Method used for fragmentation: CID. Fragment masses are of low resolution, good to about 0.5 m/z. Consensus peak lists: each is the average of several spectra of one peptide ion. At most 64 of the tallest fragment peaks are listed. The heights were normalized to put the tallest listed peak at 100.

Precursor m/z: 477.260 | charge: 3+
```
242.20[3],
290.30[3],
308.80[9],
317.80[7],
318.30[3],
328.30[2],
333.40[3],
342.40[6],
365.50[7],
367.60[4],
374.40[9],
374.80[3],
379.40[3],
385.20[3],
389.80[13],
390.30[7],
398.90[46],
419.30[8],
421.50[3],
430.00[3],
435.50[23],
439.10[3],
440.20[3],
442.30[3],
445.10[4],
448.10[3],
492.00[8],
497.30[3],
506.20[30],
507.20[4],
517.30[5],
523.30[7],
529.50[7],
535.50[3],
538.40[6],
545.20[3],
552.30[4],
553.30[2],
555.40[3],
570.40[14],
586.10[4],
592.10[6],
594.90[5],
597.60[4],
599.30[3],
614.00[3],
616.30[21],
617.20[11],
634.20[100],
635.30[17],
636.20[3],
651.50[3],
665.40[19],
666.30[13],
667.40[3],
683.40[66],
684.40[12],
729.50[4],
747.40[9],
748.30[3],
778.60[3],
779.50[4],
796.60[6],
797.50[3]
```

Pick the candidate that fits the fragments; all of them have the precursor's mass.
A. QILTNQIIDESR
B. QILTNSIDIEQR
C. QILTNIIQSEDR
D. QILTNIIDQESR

C. Matched b and y ions: 6 for A, 6 for B, 14 for C and 11 for D.

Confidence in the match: near certain
Ion assignments:
242.20  b2
374.40  y6++
389.80  b7-H2O++
398.90  b7++
419.30  y3
506.20  y4
507.20  y4 13C
552.30  b5-H2O
570.40  b5
616.30  y5-H2O
617.20  y5-H2O 13C
634.20  y5
635.30  y5 13C
665.40  b6-H2O
683.40  b6
684.40  b6 13C
747.40  y6
748.30  y6 13C
796.60  b7
797.50  b7 13C